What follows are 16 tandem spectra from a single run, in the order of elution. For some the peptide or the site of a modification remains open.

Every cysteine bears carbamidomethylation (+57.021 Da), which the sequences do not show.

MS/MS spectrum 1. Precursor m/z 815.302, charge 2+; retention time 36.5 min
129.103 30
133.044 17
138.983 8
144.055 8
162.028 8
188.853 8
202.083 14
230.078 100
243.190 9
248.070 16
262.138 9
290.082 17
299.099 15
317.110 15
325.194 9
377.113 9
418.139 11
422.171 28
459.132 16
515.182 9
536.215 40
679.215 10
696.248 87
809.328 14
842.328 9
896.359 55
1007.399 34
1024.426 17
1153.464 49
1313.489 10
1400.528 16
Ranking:
1. NDSCEQSICNCDK [good, 90%]
Modifications: only the fixed ones | Observed mass: 1628.589 Da
Assigned peaks: 230.078 (b_2+), 696.248 (y_5+), 896.359 (y_7+), 1153.464 (y_9+), 536.215 (y_4+), 1007.399 (y_8-NH3+), 129.103 (y_1-H2O+), 422.171 (y_3+), 133.044 (imm(C(cam))), 1024.426 (y_8+), 290.082 (internal-CE), 248.070 (internal-SC), 1400.528 (y_11+), 459.132 (b_4-H2O+), 299.099 (b_3-H2O+), 317.110 (b_3+), 809.328 (y_6+), 202.083 (a_2+), 418.139 (internal-CEQ), 1313.489 (y_10+), 679.215 (y_5-NH3+), 377.113 (internal-SCE), 262.138 (y_2+)

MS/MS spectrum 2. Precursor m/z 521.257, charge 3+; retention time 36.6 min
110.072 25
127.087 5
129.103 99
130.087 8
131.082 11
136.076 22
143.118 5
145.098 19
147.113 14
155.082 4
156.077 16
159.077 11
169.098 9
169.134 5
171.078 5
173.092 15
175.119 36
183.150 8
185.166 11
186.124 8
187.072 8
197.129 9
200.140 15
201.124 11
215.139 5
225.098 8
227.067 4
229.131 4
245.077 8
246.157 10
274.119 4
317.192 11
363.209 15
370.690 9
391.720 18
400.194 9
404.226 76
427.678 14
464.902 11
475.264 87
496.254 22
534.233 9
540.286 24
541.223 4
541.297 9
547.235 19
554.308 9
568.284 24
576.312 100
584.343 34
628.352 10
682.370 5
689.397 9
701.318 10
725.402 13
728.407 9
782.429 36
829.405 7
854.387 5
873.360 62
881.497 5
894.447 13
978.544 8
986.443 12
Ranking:
1. AKENGEEDITASAAR [firm, 99%]
Modifications: none | Observed mass: 1560.749 Da
Assigned peaks: 576.312 (y_6+), 475.264 (y_5+), 404.226 (y_4+), 873.360 (b_8+), 175.119 (y_1+), 200.140 (b_2+), 986.443 (b_9+), 317.192 (y_3+), 246.157 (y_2+), 689.397 (y_7+), 229.131 (y_2-NH3+)
Probably mixed in: KIENVPVGPNNRPK (3+), giving 147.113 (y_1+), 584.343 (b_5+), 628.352 (y_5+), 725.402 (y_6+), 782.429 (y_7+), 881.497 (y_8+), 978.544 (y_9+)

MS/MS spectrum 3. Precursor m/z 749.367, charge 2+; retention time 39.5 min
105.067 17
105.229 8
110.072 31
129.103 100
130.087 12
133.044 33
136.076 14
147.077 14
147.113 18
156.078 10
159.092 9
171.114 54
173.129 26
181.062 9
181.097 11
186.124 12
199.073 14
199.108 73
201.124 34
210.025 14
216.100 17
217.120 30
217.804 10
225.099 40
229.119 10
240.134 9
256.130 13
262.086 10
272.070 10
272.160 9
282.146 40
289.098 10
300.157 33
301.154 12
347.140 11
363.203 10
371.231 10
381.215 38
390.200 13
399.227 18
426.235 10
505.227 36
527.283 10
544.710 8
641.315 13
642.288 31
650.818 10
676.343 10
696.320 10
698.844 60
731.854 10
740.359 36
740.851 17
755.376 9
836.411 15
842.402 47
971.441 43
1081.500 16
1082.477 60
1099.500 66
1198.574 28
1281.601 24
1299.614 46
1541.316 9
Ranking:
1. TPTVQESLHDNEK [firm, 99%]
Modifications: none | Observed mass: 1496.719 Da
Assigned peaks: 129.103 (y_1-H2O+), 199.108 (b_2+), 1099.500 (y_9+), 1082.477 (y_9-NH3+), 698.844 (y_12++), 171.114 (a_2+), 842.402 (y_7+), 1299.614 (y_11+), 971.441 (y_8+), 282.146 (b_3-H2O+), 381.215 (b_4-H2O+), 740.359 (prec-H2O++), 505.227 (y_4+), 201.124 (internal-TV), 300.157 (b_3+), 110.072 (imm(H)), 642.288 (y_5+), 1198.574 (y_10+), 173.129 (internal-TV-CO), 1281.601 (y_11-H2O+), 147.113 (y_1+), 399.227 (b_4+), 740.851 (prec-NH3++), 1081.500 (y_9-H2O+), 390.200 (y_3+), 641.315 (y_11-H2O++), 130.087 (y_1-NH3+), 181.097 (b_2-H2O+), 371.231 (a_4+), 426.235 (internal-PTVQ), 527.283 (b_5+), 755.376 (y_6+), 272.160 (a_3+)

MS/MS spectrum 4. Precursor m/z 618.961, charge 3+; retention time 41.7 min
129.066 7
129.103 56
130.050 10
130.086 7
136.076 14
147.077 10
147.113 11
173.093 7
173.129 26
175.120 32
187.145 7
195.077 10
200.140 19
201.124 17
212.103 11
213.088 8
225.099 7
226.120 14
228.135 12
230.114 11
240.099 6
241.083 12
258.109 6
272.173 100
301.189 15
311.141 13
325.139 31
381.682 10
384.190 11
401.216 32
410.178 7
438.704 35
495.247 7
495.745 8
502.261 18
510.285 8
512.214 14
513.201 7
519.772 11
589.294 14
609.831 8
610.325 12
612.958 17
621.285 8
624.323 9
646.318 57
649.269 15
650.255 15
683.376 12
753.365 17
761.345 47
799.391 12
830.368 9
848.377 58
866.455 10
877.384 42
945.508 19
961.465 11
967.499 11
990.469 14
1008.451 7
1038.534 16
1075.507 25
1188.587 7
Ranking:
1. QESNAHINISDGSTPER [firm, 99%]
Modifications: none | Observed mass: 1853.861 Da
Assigned peaks: 848.377 (y_8+), 646.318 (y_6+), 761.345 (y_7+), 877.384 (b_8-NH3+), 438.704 (b_8-H2O++), 175.120 (y_1+), 401.216 (y_3+), 325.139 (b_6-H2O++), 173.129 (internal-IS-CO), 1075.507 (y_10+), 200.140 (internal-IN-CO), 502.261 (y_4+), 201.124 (internal-IS), 612.958 (prec-H2O+++), 650.255 (b_6-NH3+), 649.269 (b_6-H2O+), 589.294 (y_5+), 990.469 (b_9-NH3+), 512.214 (b_5-H2O+), 228.135 (internal-IN), 799.391 (y_15++), 241.083 (b_2-NH3+), 384.190 (y_3-NH3+), 961.465 (y_9+), 230.114 (a_2+), 381.682 (b_7-H2O++), 830.368 (y_8-H2O+), 495.745 (b_9-H2O++ isotope), 513.201 (b_5-NH3+), 1188.587 (y_11+), 495.247 (b_9-H2O++), 410.178 (internal-SNAH), 240.099 (b_2-H2O+), 258.109 (b_2+)

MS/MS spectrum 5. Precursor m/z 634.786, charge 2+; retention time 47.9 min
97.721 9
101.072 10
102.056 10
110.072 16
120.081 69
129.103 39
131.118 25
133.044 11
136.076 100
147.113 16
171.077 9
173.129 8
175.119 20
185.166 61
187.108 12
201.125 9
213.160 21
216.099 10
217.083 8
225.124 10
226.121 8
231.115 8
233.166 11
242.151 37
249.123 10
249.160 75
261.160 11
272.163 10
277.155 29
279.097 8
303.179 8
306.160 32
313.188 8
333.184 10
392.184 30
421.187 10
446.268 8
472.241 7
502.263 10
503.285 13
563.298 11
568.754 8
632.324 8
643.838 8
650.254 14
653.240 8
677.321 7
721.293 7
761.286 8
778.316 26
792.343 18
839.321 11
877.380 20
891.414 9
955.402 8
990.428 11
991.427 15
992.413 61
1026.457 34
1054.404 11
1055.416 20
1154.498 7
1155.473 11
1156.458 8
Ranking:
1. LYDVQNDDMR [firm, 99%]
Modifications: none | Observed mass: 1267.557 Da
Assigned peaks: 136.076 (imm(Y)), 249.160 (a_2+), 992.413 (y_8+), 306.160 (y_2+), 392.184 (b_3+), 277.155 (b_2+), 778.316 (y_6+), 175.119 (y_1+), 877.380 (y_7+), 650.254 (y_5+), 1155.473 (y_9+), 421.187 (y_3+), 101.072 (imm(Q)), 761.286 (y_6-NH3+)

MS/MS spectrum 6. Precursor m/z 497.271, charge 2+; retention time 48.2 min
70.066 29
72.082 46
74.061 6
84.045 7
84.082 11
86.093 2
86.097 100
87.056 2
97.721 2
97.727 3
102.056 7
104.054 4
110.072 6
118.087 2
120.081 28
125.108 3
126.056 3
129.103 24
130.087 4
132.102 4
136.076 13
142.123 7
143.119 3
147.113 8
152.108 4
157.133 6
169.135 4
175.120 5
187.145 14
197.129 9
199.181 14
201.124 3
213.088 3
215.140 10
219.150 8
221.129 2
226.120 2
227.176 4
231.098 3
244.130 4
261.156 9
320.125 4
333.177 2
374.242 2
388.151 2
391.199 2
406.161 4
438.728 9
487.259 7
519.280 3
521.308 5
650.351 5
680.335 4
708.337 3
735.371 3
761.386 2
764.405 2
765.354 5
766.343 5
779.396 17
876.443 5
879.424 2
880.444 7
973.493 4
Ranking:
1. LTEEFINK [firm, 99%]
Modifications: none | Observed mass: 992.527 Da
Assigned peaks: 86.097 (imm(L/I)), 120.081 (imm(F)), 129.103 (y_1-H2O+), 779.396 (y_6+), 187.145 (a_2+), 84.082 (imm(K-NH3)), 215.140 (b_2+), 261.156 (y_2+), 197.129 (b_2-H2O+), 147.113 (y_1+), 880.444 (y_7+), 102.056 (imm(E)), 84.045 (imm(E-H2O)), 74.061 (imm(T)), 650.351 (y_5+), 521.308 (y_4+), 130.087 (y_1-NH3+), 244.130 (y_2-NH3+), 406.161 (internal-EEF), 213.088 (internal-TE-H2O), 231.098 (internal-TE), 388.151 (internal-EEF-H2O), 374.242 (y_3+), 761.386 (y_6-H2O+), 87.056 (imm(N))

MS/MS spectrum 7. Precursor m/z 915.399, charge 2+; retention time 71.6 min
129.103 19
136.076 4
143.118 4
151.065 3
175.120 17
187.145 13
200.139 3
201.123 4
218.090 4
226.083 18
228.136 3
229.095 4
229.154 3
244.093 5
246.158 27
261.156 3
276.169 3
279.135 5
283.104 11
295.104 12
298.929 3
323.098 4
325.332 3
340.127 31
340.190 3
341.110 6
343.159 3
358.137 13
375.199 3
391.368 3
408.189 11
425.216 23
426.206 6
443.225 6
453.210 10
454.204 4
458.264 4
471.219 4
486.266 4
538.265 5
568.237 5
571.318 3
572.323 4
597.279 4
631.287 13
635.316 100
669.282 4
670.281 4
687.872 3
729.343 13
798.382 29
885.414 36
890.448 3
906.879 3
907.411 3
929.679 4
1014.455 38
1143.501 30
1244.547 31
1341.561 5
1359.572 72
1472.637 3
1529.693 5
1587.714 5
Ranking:
1. ENGGIDTEESYPYEAR [firm, 99%]
Modifications: none | Observed mass: 1828.783 Da
Assigned peaks: 635.316 (y_5+), 1359.572 (y_11+), 1014.455 (y_8+), 885.414 (y_7+), 1244.547 (y_10+), 340.127 (b_4-H2O+), 1143.501 (y_9+), 798.382 (y_6+), 246.158 (y_2+), 226.083 (b_2-H2O+), 175.120 (y_1+), 358.137 (b_4+), 283.104 (b_3-H2O+), 453.210 (b_5-H2O+), 443.225 (a_5+), 341.110 (b_4-NH3+), 1341.561 (y_11-H2O+), 568.237 (b_6-H2O+), 538.265 (y_4+), 1529.693 (y_13+), 244.093 (b_2+), 669.282 (b_7-H2O+), 136.076 (imm(Y)), 229.095 (internal-NGG), 471.219 (b_5+), 906.879 (prec-NH3++), 228.136 (internal-GGI), 375.199 (y_3+)

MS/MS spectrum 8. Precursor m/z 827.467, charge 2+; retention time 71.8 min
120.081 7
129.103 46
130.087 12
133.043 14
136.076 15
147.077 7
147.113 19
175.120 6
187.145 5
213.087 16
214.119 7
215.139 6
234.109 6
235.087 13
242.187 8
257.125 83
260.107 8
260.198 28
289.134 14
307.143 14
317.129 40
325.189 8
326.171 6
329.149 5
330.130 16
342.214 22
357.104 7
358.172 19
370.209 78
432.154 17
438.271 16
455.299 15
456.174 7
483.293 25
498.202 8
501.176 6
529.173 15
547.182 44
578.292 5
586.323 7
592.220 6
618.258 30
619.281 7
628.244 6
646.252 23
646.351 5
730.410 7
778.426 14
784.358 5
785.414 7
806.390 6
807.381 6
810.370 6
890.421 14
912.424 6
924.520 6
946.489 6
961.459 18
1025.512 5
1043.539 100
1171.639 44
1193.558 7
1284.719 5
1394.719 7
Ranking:
1. AGQLIKPTDINQDLK [firm, 99%]
Modifications: none | Observed mass: 1652.919 Da
Assigned peaks: 1043.539 (y_9+), 257.125 (b_3+), 370.209 (b_4+), 129.103 (y_1-H2O+), 1171.639 (y_10+), 260.198 (y_2+), 483.293 (b_5+), 342.214 (a_4+), 147.113 (y_1+), 455.299 (a_5+), 130.087 (y_1-NH3+), 242.187 (y_2-H2O+), 730.410 (y_6+), 586.323 (y_10++), 1394.719 (b_13+), 946.489 (y_8+), 924.520 (b_9+), 1284.719 (y_11+)

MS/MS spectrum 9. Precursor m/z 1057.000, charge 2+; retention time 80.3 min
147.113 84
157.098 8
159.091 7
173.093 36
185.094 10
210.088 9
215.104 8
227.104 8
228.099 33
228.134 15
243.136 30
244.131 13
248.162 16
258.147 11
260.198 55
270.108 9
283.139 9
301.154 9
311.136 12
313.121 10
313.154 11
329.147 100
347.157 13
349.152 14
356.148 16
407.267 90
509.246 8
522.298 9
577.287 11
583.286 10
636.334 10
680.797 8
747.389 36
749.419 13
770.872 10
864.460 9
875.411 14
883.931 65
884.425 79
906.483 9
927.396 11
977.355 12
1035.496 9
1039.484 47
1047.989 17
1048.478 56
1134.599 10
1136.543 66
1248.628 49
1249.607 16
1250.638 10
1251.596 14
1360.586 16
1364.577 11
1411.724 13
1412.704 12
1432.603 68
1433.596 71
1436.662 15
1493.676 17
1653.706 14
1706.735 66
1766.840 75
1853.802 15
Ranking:
1. GSTTPEEYNGGRDINDFIK [firm, 99%]
Modifications: none | Observed mass: 2111.985 Da
Assigned peaks: 329.147 (b_4-H2O+), 407.267 (y_3+), 147.113 (y_1+), 884.425 (y_15++ isotope), 1766.840 (y_15+), 1706.735 (b_16+), 883.931 (y_15++), 1048.478 (prec-NH3++), 260.198 (y_2+), 1248.628 (y_11+), 228.099 (b_3-H2O+), 1047.989 (prec-H2O++), 356.148 (internal-PEE), 1853.802 (b_17+), 228.134 (internal-IN), 875.411 (y_15-NH3++), 1411.724 (y_12+), 749.419 (y_6+), 347.157 (b_4+), 927.396 (b_17++), 1364.577 (b_13+), 636.334 (y_5+), 1134.599 (y_10+), 770.872 (y_13++), 522.298 (y_4+), 864.460 (y_7+), 227.104 (internal-PE)

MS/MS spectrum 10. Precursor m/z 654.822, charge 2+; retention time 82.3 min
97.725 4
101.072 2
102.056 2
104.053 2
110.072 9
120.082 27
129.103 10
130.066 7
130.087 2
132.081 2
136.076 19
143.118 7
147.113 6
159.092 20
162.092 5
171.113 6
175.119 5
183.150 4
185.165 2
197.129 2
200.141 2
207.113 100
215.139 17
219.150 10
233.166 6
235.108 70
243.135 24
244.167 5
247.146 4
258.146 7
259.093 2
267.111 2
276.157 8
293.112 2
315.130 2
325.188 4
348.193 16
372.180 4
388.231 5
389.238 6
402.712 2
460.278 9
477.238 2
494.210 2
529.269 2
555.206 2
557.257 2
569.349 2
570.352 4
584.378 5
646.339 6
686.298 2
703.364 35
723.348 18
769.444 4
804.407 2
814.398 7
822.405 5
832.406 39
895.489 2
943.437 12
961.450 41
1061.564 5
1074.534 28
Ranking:
1. SFLEEGGEALEK [firm, 99%]
Modifications: none | Observed mass: 1307.629 Da
Assigned peaks: 207.113 (a_2+), 235.108 (b_2+), 961.450 (y_9+), 832.406 (y_8+), 703.364 (y_7+), 1074.534 (y_10+), 120.082 (imm(F)), 243.135 (internal-LE), 215.139 (internal-LE-CO), 348.193 (b_3+), 943.437 (y_9-H2O+), 129.103 (y_1-H2O+), 460.278 (y_4+), 276.157 (y_2+), 814.398 (y_8-H2O+), 258.146 (y_2-H2O+), 389.238 (y_3+), 646.339 (y_6+), 147.113 (y_1+), 372.180 (internal-LEE), 130.087 (y_1-NH3+), 102.056 (imm(E)), 315.130 (internal-GGEA), 477.238 (b_4+), 259.093 (internal-EE)

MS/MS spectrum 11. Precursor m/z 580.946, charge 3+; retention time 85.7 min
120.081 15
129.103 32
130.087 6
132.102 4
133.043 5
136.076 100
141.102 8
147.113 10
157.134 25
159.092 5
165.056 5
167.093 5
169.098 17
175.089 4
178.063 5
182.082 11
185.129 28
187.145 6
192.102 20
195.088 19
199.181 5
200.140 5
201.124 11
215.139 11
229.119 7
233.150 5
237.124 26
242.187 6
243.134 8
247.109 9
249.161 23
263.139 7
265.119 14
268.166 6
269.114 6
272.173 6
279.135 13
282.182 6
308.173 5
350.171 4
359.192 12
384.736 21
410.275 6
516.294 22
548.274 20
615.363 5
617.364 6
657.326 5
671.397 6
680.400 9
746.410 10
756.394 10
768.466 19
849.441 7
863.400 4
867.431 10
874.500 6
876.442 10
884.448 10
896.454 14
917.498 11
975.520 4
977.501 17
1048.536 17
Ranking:
1. YGCCFDGLPALKPDK [good, 90%]
Modifications: only the fixed ones | Observed mass: 1739.816 Da
Assigned peaks: 136.076 (imm(Y)), 129.103 (y_1-H2O+), 384.736 (y_7++), 768.466 (y_7+), 120.081 (imm(F)), 359.192 (y_3+), 147.113 (y_1+), 268.166 (internal-GLP), 282.182 (internal-LPA), 410.275 (internal-PALK), 671.397 (y_6+), 130.087 (y_1-NH3+), 133.043 (imm(C(cam)))

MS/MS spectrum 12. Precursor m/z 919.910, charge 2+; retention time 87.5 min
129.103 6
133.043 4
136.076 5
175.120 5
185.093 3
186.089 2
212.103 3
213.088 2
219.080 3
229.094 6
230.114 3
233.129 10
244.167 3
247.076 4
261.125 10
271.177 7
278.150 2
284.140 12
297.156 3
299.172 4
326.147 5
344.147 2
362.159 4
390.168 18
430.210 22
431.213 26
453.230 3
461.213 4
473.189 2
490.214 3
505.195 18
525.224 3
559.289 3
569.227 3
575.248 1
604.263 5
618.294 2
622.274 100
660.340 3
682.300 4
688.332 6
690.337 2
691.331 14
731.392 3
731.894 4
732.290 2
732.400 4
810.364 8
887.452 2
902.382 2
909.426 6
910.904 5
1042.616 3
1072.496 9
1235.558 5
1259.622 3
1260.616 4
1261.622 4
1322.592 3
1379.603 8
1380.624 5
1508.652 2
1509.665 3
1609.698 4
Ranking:
1. DMMSDDELDFHLSKR [tentative, 60%]
2. something else [tentative, 40%]
Observed mass: 1837.805 Da
Assigned peaks: 910.904 (prec-H2O++), 175.120 (y_1+), 1261.622 (y_10+ 2nd isotope), 1260.616 (y_10+ isotope), 247.076 (b_2+), 1259.622 (y_10+), 219.080 (a_2+)

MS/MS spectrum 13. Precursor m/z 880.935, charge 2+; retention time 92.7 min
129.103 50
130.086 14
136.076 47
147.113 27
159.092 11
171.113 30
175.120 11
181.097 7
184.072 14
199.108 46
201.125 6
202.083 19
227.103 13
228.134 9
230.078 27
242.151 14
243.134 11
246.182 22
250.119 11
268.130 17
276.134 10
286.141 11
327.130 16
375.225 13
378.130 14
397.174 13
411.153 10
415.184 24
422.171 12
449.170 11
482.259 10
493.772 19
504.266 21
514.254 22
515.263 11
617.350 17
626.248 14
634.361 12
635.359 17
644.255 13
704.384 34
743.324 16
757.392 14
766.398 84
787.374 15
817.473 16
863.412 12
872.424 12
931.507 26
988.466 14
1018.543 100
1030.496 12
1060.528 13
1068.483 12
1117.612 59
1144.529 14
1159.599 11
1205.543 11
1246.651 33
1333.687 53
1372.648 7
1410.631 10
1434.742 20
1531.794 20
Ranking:
1. NDPTSEVSNLSLEEVK [firm, 99%]
Modifications: none | Observed mass: 1759.855 Da
Assigned peaks: 1018.543 (y_9+), 766.398 (y_14++), 1117.612 (y_10+), 1333.687 (y_12+), 129.103 (y_1-H2O+), 199.108 (internal-PT), 704.384 (y_6+), 1246.651 (y_11+), 171.113 (internal-PT-CO), 147.113 (y_1+), 230.078 (b_2+), 931.507 (y_8+), 415.184 (internal-PTSE), 246.182 (y_2+), 514.254 (internal-PTSEV), 504.266 (y_4+), 1434.742 (y_13+), 1531.794 (y_14+), 202.083 (a_2+), 268.130 (internal-PTS-H2O), 617.350 (y_5+), 817.473 (y_7+), 327.130 (b_3+), 743.324 (b_7+), 1144.529 (b_11+), 757.392 (y_14-H2O++), 626.248 (b_6-H2O+), 130.086 (y_1-NH3+), 375.225 (y_3+), 644.255 (b_6+), 872.424 (prec-NH3++), 286.141 (internal-PTS), 243.134 (internal-LE), 411.153 (b_4-NH3+), 228.134 (internal-NL), 181.097 (internal-PT-H2O), 201.125 (internal-LS)

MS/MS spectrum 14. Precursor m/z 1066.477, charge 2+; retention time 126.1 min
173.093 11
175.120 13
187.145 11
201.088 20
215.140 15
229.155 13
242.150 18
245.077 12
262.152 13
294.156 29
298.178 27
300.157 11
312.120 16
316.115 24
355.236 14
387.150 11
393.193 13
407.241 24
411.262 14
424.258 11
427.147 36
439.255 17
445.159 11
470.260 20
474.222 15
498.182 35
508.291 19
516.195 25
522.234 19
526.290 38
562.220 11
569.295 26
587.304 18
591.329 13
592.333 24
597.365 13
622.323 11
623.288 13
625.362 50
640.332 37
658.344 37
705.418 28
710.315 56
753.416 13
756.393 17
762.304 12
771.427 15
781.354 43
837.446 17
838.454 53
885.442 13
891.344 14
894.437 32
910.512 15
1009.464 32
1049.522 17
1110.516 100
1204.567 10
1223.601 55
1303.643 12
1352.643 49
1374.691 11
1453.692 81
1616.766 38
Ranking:
1. EAEDAYTEITDLASTEMSR [firm, 99%]
Modifications: none | Observed mass: 2130.939 Da
Assigned peaks: 1110.516 (y_10+), 1453.692 (y_13+), 710.315 (y_6+), 1223.601 (y_11+), 1352.643 (y_12+), 781.354 (y_7+), 1616.766 (y_14+), 427.147 (b_4-H2O+), 498.182 (b_5-H2O+), 894.437 (y_8+), 1009.464 (y_9+), 516.195 (b_5+), 316.115 (internal-AED), 201.088 (b_2+), 522.234 (y_4+), 312.120 (b_3-H2O+), 215.140 (internal-IT), 891.344 (b_8-H2O+), 623.288 (y_5+), 175.120 (y_1+), 262.152 (y_2+), 393.193 (y_3+), 245.077 (internal-ED), 762.304 (b_7-H2O+), 173.093 (a_2+), 445.159 (b_4+), 387.150 (internal-AEDA), 187.145 (internal-IT-CO), 300.157 (internal-DLA)

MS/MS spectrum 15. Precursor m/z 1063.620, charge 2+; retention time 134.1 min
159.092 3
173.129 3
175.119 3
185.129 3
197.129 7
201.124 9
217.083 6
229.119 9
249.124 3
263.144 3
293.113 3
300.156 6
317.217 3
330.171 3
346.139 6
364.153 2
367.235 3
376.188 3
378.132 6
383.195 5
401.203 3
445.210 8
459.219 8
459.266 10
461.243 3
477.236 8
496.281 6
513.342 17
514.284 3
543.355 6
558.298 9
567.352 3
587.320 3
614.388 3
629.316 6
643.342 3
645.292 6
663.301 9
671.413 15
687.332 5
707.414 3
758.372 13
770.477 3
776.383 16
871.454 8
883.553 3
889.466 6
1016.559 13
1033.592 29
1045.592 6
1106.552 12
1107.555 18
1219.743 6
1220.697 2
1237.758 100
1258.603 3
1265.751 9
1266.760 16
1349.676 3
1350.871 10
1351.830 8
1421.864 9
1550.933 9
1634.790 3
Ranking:
1. LDFTVEALPGTVLVGTPVAVK [firm, 99%]
Modifications: none | Observed mass: 2125.225 Da
Assigned peaks: 1237.758 (y_13+), 513.342 (y_5+), 776.383 (b_7+), 671.413 (y_7+), 758.372 (b_7-H2O+), 1421.864 (y_15+), 229.119 (b_2+), 558.298 (b_5-H2O+), 1550.933 (y_16+), 201.124 (a_2+), 459.219 (b_4-H2O+), 871.454 (b_8-H2O+), 477.236 (b_4+), 197.129 (internal-PV), 889.466 (b_8+), 1219.743 (y_13-H2O+), 346.139 (internal-DFT-H2O), 300.156 (internal-VEA), 687.332 (b_6-H2O+), 567.352 (internal-PGTVLV), 367.235 (internal-PVAV), 376.188 (b_3+), 883.553 (y_9+), 185.129 (internal-AL), 770.477 (y_8+), 249.124 (internal-FT), 317.217 (y_3+), 401.203 (internal-TVEA), 614.388 (y_6+), 364.153 (internal-DFT)

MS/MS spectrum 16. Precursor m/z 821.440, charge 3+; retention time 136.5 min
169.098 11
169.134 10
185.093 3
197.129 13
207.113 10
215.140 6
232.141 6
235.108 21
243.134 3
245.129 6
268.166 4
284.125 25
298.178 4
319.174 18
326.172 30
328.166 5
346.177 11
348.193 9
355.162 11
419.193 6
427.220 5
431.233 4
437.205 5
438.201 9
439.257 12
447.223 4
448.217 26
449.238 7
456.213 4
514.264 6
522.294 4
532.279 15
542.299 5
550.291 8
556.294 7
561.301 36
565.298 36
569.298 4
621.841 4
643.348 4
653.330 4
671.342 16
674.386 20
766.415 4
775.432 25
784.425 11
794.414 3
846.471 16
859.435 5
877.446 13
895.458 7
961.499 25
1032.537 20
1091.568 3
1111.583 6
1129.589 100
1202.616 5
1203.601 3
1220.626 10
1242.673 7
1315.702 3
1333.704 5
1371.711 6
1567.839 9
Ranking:
1. YALTTPFTPVELPADATLLESGR [firm, 99%]
Modifications: none | Observed mass: 2461.298 Da
Assigned peaks: 1129.589 (y_11+), 561.301 (y_5+), 565.298 (y_11++), 326.172 (internal-PVE), 448.217 (y_4+), 775.432 (y_7+), 961.499 (y_9+), 284.125 (internal-PAD), 235.108 (b_2+), 1032.537 (y_10+), 674.386 (y_6+), 319.174 (y_3+), 846.471 (y_8+), 671.342 (internal-PFTPVE), 532.279 (b_5-H2O+), 877.446 (b_8-H2O+), 197.129 (internal-PV), 439.257 (internal-PVEL), 346.177 (internal-TPF), 355.162 (internal-PADA), 784.425 (y_15++), 169.098 (internal-PA), 169.134 (internal-PV-CO), 1220.626 (b_11+), 207.113 (a_2+), 1567.839 (y_15+), 348.193 (b_3+), 550.291 (b_5+), 1242.673 (y_12+), 556.294 (y_11-H2O++), 449.238 (b_4+), 895.458 (b_8+), 245.129 (internal-PF), 215.140 (internal-LT), 1371.711 (y_13+), 232.141 (y_2+), 1111.583 (y_11-H2O+), 1333.704 (b_12+), 542.299 (internal-PFTPV), 1202.616 (b_11-H2O+), 328.166 (internal-TPF-H2O), 427.220 (internal-TPVE), 298.178 (internal-TPV), 431.233 (b_4-H2O+), 456.213 (internal-PADAT), 621.841 (y_12++), 522.294 (a_5+), 766.415 (a_7+), 569.298 (internal-PADATL), 447.223 (internal-TTPF), 243.134 (internal-EL), 1315.702 (b_12-H2O+), 794.414 (b_7+)

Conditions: organism=Nematostella vectensis. Recorded for this sample: material: whole polyps (3 females pooled); strain: North Carolina population; treatment: control (20 °C, normal conditions). Enzymatic digestion was performed using trypsin. Run on Q Exactive, fragmented with HCD.